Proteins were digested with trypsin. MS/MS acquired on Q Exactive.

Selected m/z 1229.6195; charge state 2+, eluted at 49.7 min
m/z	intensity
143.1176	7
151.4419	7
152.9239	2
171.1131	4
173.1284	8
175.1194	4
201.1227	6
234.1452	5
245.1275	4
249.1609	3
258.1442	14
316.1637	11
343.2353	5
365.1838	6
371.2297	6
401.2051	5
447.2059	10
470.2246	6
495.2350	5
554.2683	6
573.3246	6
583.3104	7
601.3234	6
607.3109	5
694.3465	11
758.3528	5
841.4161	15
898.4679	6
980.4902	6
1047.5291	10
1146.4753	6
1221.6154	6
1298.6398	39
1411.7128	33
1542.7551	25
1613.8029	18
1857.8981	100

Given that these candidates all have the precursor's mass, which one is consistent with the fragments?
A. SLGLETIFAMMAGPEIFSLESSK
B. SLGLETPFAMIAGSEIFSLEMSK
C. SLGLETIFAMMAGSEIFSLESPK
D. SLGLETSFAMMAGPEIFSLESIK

SLGLETPFAMIAGSEIFSLEMSK, listed as B. b and y ion matches: 6 for A, 15 for B, 6 for C and 5 for D.

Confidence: 0.99
Fragment matches: y17 1857.90 | y12 1298.64 | y13 1411.71 | y14 1542.76 | y15 1613.80 | y7 841.42 | b3 258.14 | y6 694.35 | int(PFA) 316.16 | b10 1047.53 | int(PFAM) 447.21 | a2 173.13 | int(LG-CO) 143.12 | b6-H2O 583.31 | b6 601.32 | y3 365.18 | b4 371.23 | b9-H2O 898.47 | b2 201.12 | a6 573.32 | a4 343.24 | y2 234.15 | int(GLET) 401.21 | y5 607.31 | int(LG) 171.11 | int(PF) 245.13